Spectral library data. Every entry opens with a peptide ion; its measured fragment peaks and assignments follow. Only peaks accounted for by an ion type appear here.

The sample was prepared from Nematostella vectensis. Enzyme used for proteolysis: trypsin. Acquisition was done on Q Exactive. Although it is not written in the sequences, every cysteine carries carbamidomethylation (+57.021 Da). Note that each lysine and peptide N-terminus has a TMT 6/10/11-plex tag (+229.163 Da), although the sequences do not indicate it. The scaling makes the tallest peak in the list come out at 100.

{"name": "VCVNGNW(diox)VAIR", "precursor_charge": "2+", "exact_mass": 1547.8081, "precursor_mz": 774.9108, "data": {"230.1693": [100, "intact tag"],"175.1182": [56, "y1"],"1220.5801": [47, "y10"],"659.3488": [41, "y5-17"],"301.2424": [33, "a1"],"329.2373": [31, "b1"],"489.2674": [23, "b2"],"1091.5096": [20, "b7"],"961.4806": [16, "y8"],"1261.6162": [15, "b9"],"873.4411": [14, "b6"],"588.3353": [14, "b3"],"1060.5482": [12, "y9"],"766.3950": [11, "prec-17^2"],"1190.5768": [10, "b8"],"702.3786": [10, "b4"],"847.4395": [9, "y7"],"158.0918": [9, "y1-17"],"271.1753": [7, "y2-17"],"560.3408": [7, "a3"],"112.0868": [7, "Imm-R-17"],"342.2121": [5, "y3-17"],"359.2389": [5, "y3"],"759.3986": [5, "b5"],"458.3069": [5, "y4"],"944.4514": [5, "y8-17"],"1063.5149": [4, "a7"],"1162.5820": [4, "a8"],"461.2725": [4, "a2"]}}
ID confidence: 0.90

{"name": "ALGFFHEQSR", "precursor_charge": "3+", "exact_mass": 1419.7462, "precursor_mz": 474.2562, "data": {"120.0805": [100, "Imm-F"],"110.0712": [94, "Imm-H"],"656.3082": [49, "y5"],"471.3112": [45, "b3"],"519.2501": [40, "y4"],"618.3789": [38, "b4"],"590.3840": [21, "a4"],"390.2081": [18, "y3"],"765.4464": [17, "b5"],"230.1693": [15, "intact tag"],"175.1183": [15, "y1"],"301.2061": [12, "b1"],"414.2899": [10, "b2"],"737.4522": [10, "a5"],"803.3762": [9, "y6"],"501.2395": [6, "y4-18"],"267.1078": [6, "int HE"],"158.0919": [5, "y1-17"],"245.1234": [5, "y2-17"],"112.0868": [5, "Imm-R-17"],"262.1499": [5, "y2"],"1007.4656": [5, "y8"],"273.2113": [5, "a1"],"285.1334": [4, "int FH"],"386.2952": [3, "a2"],"639.2805": [3, "y5-17"],"902.5038": [3, "b6"],"249.0968": [2, "int HE-18"],"239.1128": [2, "int HE-28"],"372.1977": [2, "y3-18"],"1031.5494": [2, "b7"],"257.1385": [2, "int FH-28"],"102.0549": [2, "Imm-E"],"638.2979": [2, "y5-18"],"502.2199": [2, "y4-17"],"414.1760": [1, "int FHE"],"258.1076": [1, "int EQ"]}}
ID confidence: 0.95